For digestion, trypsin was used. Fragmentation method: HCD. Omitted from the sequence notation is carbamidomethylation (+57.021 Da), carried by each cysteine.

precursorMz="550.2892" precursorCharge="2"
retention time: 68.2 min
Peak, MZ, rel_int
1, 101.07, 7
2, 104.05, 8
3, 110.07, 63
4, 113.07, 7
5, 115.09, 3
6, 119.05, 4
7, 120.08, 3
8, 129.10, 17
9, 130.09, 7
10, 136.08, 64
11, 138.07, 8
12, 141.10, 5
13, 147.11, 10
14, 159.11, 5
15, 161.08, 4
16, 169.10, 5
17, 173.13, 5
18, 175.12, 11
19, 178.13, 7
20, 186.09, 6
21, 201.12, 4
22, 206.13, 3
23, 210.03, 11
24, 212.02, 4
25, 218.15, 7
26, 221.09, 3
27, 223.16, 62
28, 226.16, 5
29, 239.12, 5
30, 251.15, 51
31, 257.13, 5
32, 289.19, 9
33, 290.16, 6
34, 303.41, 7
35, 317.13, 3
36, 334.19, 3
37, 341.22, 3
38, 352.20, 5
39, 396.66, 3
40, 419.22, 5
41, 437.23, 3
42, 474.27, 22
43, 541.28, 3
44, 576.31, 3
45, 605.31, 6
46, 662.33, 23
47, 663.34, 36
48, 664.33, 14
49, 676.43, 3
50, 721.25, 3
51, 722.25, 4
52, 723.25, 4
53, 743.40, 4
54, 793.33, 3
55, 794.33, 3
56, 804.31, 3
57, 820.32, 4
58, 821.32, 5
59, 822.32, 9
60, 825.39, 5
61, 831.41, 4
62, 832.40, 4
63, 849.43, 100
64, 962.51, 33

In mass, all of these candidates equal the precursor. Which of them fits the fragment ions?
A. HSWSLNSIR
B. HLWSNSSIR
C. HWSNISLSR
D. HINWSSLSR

B, HLWSNSSIR. The number of matched b and y ions is 2 for A, 7 for B, 2 for C and 4 for D.

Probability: 0.99
Ions assigned: y1 = 175.12, y5 = 576.31, y6 = 663.34, y7 = 849.43, y8 = 962.51, b2 = 251.15, b3 = 437.23, y7-18 = 831.41, y7-17 = 832.40, b3-18 = 419.22, a2 = 223.16, p-18^2+ = 541.28, internal SI-28 = 173.13, internal SI = 201.12, H immonium = 110.07